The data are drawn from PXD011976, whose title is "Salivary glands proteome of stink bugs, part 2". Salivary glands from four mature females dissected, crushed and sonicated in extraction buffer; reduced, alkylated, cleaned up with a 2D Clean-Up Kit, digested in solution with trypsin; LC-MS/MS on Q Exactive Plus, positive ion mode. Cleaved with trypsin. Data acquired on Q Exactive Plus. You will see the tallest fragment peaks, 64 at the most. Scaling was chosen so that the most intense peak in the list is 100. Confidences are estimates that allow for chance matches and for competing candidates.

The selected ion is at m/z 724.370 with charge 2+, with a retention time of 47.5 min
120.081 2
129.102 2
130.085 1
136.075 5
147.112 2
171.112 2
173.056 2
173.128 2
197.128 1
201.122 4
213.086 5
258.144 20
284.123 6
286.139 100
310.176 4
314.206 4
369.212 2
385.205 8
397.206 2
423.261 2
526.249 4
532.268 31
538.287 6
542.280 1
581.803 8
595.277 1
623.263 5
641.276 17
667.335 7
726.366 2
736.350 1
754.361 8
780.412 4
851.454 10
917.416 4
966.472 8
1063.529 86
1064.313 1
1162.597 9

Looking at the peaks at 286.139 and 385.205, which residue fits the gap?
The observed gap, 99.066, agrees with the residue mass of valine (V), 99.068.

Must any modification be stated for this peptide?
Yes, it is modified: deamidation on N1.

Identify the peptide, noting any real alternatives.
N[Deamidated]GIVPDAIEDIYK
Estimated confidence: 98%

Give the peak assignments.
y1-18 = 129.102, y1-17 = 130.085, Y immonium = 136.075, y1 = 147.112, internal GI = 171.112, b2 = 173.056, internal VP = 197.128, internal PD = 213.086, a3 = 258.144, internal PDA = 284.123, b3 = 286.139, y2 = 310.176, b4 = 385.205, internal PDAI = 397.206, y3 = 423.261, internal PDAIE = 526.249, y9^2 = 532.268, y4 = 538.287, y10^2 = 581.803, internal PDAIED = 641.276, y5 = 667.335, y6 = 780.412, y7 = 851.454, y8 = 966.472, y9 = 1063.529, y10 = 1162.597